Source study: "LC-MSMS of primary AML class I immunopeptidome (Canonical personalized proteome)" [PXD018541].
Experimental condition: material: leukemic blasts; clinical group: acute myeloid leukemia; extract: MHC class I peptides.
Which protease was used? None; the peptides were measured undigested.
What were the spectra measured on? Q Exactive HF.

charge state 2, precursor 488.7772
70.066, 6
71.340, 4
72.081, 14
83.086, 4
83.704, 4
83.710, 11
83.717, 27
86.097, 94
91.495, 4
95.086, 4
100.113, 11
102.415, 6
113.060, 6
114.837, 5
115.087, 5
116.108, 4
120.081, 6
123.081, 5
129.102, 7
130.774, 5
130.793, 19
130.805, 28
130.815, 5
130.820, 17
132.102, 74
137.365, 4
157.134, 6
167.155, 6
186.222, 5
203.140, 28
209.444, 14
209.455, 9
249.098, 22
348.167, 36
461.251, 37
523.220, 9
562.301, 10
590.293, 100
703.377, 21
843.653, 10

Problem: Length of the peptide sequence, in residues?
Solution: 9 residues in total.

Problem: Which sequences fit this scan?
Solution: [-17.0265]-QHVLEIAAL
Certainty: confident

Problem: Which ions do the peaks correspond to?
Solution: [(590.293, "b5"), (86.097, "imm L/I"), (132.102, "y1"), (461.251, "b4"), (348.167, "b3"), (203.140, "y2"), (249.098, "b2"), (703.377, "b6"), (72.081, "imm V"), (562.301, "a5")]

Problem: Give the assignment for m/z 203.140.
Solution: mz=203.140; ion=y2; description=the last 2 residues (AL), charge 1+